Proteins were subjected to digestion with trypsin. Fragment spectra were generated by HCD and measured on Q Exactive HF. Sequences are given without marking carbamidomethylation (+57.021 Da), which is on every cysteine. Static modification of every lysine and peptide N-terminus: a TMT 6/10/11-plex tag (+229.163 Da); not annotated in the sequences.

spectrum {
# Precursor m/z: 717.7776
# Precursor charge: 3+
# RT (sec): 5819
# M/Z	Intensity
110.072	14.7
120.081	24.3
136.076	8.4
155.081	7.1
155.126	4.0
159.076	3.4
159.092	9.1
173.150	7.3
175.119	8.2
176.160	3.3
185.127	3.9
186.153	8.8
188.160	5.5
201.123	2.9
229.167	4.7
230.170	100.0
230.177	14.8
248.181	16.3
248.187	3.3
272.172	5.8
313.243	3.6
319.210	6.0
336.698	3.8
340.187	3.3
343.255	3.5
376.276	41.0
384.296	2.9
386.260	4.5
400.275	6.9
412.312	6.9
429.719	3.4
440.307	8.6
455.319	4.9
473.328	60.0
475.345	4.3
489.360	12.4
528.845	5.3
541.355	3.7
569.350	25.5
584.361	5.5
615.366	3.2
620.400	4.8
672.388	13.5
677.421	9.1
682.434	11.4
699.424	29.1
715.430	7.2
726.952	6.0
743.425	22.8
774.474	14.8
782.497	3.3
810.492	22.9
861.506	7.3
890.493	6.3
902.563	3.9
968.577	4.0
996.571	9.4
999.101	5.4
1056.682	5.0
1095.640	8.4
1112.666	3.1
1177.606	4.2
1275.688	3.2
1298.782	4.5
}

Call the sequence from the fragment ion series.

The precursor, m/z 717.7776 with charge state 3+, has neutral mass 2150.311 Da.

The y ladder begins at 19.018 (water plus a proton) and is read from the C-terminus:
y1 376.276: +357.258 = K(+229.16)
y2 473.328: +97.052 = P
y4 699.424: +226.096 = a gap, perhaps E + P
y5 1056.682: +357.258 = K(+229.16)
From the last y ion to the intact peptide (MH+): 1094.64 = an unread stretch

b series, reading in from the N-terminus, initial value a proton (1.007):
b2 440.307: +439.300 = a gap, perhaps L/I + P, after taking off the terminal +229.16
b3 569.350: +129.043 = E
b4 682.434: +113.084 = L/I
b5 810.492: +128.058 = Q
b6 996.571: +186.079 = W
b7 1095.640: +99.069 = V

So far the sequence reads <gap 439.300>ELQWVK<gap 226.096>PK, with masses in place of the unread parts. Leu and Ile weigh the same, so both are written L.

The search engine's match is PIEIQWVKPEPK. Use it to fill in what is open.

- (+229.16)-PI: calculated 439.300, observed 439.300
- PE: calculated 226.095, observed 226.096
The whole peptide comes to 2150.307 Da, against 2150.311 measured.

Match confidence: 99%
Fragment ions: 159.092 imm. W; 230.170 whole tag; 376.276 y1; 412.312 a2; 440.307 b2; 455.319 y2-H2O; 473.328 y2; 528.845 y5++; 541.355 a3; 569.350 b3; 584.361 y3-H2O; 682.434 b4; 699.424 y4; 726.952 b8++; 782.497 a5; 810.492 b5; 968.577 a6; 996.571 b6; 1056.682 y5; 1095.640 b7